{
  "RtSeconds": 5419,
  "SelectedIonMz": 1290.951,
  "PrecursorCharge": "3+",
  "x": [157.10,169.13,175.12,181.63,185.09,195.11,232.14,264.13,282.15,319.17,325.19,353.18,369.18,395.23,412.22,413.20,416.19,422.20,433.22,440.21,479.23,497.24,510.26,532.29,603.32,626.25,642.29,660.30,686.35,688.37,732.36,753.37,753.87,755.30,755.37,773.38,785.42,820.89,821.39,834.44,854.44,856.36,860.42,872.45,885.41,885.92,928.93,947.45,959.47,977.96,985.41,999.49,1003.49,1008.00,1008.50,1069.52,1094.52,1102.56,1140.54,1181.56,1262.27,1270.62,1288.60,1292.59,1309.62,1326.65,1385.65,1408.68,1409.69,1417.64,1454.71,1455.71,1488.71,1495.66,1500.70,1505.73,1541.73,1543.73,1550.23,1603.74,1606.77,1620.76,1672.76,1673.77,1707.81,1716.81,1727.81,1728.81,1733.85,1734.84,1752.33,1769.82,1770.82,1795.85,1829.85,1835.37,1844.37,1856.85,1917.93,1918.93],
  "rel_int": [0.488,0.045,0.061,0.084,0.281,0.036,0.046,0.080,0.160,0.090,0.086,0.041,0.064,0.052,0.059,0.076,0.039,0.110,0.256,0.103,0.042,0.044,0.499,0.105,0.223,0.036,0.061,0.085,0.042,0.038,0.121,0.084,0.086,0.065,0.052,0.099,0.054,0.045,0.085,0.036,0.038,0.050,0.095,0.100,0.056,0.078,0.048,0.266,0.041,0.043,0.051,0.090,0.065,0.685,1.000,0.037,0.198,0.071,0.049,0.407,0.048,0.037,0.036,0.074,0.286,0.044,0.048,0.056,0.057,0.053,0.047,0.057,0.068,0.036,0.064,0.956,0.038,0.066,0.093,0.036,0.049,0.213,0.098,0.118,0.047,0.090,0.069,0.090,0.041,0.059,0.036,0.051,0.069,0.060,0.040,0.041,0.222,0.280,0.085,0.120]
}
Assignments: 175.12 -> y1, 232.14 -> y2, 319.17 -> y3, 433.22 -> y4, 532.29 -> y5, 603.32 -> y6, 732.36 -> y7, 860.42 -> y8, 947.45 -> y9, 1094.52 -> y10, 1181.56 -> y11, 1309.62 -> y12, 1408.68 -> y13, 1505.73 -> y14, 753.37 -> y14++, 1620.76 -> y15, 1733.85 -> y16, 1917.93 -> y18, 959.47 -> y18++, 1008.00 -> y19++, 185.09 -> b2, 282.15 -> b3, 369.18 -> b4, 440.21 -> b5, 497.24 -> b6, 660.30 -> b7, 773.38 -> b8, 872.45 -> b9, 1003.49 -> b10, 1102.56 -> b11, 1326.65 -> b13, 1454.71 -> b15, 1541.73 -> b16, 1727.81 -> b18, 1856.85 -> b19, 928.93 -> b19++, 416.19 -> y4-NH3, 1292.59 -> y12-NH3, 1488.71 -> y14-NH3, 1603.74 -> y15-NH3, 1716.81 -> y16-NH3, 999.49 -> y19-NH3++, 1707.81 -> y33-NH3++, 1835.37 -> y36-NH3++, 264.13 -> b3-H2O, 422.20 -> b5-H2O, 479.23 -> b6-H2O, 642.29 -> b7-H2O, 755.37 -> b8-H2O, 854.44 -> b9-H2O, 157.10 -> a2, 412.22 -> a5, 195.11 -> internal PP, 325.19 -> internal PVQ, 353.18 -> internal PPSA, 395.23 -> internal PPSL, 413.20 -> internal PSLD, 510.26 -> internal PPSLD, 753.87 -> y14++ isotope, 1008.50 -> y19++ isotope, 1409.69 -> y13 isotope, 1455.71 -> b15 isotope, 1728.81 -> b18 isotope, 1734.84 -> y16 isotope, 1918.93 -> y18 isotope
Call: SPPSAGYLVMVSHGASADEPPSLDPVQSFSQEAVNSGR (very high, 99%)
Modified residues: none; Elemental formula: C166H256N46O59S; Calculated monoisotopic mass: 3869.8166 Da; Bonds covered: 32 of 37; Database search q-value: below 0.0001; Neutral mass: 3869.831 Da; Residues whose order the peaks leave open: S1-P2, S12-H13, G14-A15, A17-D18, P21-S22

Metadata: The biological material was derived from Cricetulus griseus. The sample: strain: CHO-K1GS (non-antibody producing); material: cell pellet; medium: CD FortiCHO with 4 mM L-glutamine; treatment: cycloheximide before harvest; dose: 100 µg/ml for 5 min; time: 96 h (exponential phase). Proteins were proteolysed with trypsin. Recorded with HCD fragmentation (instrument: Orbitrap Eclipse).